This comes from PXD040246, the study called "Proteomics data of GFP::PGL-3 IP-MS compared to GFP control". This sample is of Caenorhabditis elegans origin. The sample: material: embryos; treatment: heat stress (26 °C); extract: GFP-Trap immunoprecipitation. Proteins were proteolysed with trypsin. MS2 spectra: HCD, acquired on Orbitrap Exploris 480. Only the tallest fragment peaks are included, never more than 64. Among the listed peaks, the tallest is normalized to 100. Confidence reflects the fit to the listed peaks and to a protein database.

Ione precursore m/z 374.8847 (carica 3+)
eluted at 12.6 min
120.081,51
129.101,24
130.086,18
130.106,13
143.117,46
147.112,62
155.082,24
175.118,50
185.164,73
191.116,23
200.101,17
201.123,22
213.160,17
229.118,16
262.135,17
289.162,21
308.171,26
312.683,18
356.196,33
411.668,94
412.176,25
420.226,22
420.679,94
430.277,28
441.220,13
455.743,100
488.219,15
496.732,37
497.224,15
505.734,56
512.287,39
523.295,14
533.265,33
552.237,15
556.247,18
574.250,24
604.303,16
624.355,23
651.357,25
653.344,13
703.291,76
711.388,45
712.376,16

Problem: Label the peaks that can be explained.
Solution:
175.118 y1
430.277 y4
624.355 y5
312.683 y5²⁺
711.388 y6
356.196 y6²⁺
420.226 y7²⁺
455.743 y8²⁺
512.287 y9²⁺
213.160 b2
185.164 a2

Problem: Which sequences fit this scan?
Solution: VLAQSH[Carbamidomethyl]AIAR, probability 90%